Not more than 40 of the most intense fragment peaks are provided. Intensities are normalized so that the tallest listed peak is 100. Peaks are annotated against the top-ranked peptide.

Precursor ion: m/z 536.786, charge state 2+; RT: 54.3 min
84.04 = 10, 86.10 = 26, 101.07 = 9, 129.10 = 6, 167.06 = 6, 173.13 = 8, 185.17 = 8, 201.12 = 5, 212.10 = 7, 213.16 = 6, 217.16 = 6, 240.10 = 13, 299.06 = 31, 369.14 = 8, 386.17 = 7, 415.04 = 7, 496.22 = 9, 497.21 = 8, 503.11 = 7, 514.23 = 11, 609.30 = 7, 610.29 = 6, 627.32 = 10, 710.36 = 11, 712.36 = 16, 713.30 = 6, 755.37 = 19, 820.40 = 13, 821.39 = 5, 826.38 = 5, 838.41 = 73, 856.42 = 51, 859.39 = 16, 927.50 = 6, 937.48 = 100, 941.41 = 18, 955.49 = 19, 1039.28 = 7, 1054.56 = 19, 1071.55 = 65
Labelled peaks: [(84.04, "imm. E-H2O"), (86.10, "imm. L/I"), (101.07, "a1"), (173.13, "int TV-CO"), (201.12, "int TV"), (217.16, "y2"), (240.10, "b2-NH3"), (369.14, "b3-NH3"), (386.17, "b3"), (496.22, "b4-H2O"), (497.21, "b4-NH3"), (514.23, "b4"), (609.30, "b5-H2O"), (610.29, "b5-NH3"), (627.32, "b5"), (755.37, "b6"), (838.41, "b7-H2O"), (856.42, "b7"), (927.50, "a8"), (937.48, "b8-H2O"), (955.49, "b8")]
Interpretation: QQEQLQTVV
Confidence: 99%
Could also be: none in contention
Chemical formula: C45H77N13O17 | Calculated mass: 1071.5560 Da | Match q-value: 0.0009 | From protein: Caprin-1 (CAPRIN1, Q14444) | Neutral mass: 1071.557 Da | Residues whose order the peaks leave open: Q1-E3

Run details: In terms of species, the sample is from Homo sapiens. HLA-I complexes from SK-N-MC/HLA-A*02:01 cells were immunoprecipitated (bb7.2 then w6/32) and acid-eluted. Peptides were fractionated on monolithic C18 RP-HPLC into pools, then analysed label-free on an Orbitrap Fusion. The sample: run type: fraction series; strain: SK-N-MC expressing HLA-A*02:01; material: cells; health: Ewing sarcoma; treatment: untreated; extract: HLA class I peptides (bb7.2 immunoprecipitation); fraction: 4. The analysis was done without digesting the sample with a protease. Spectra from Orbitrap Fusion.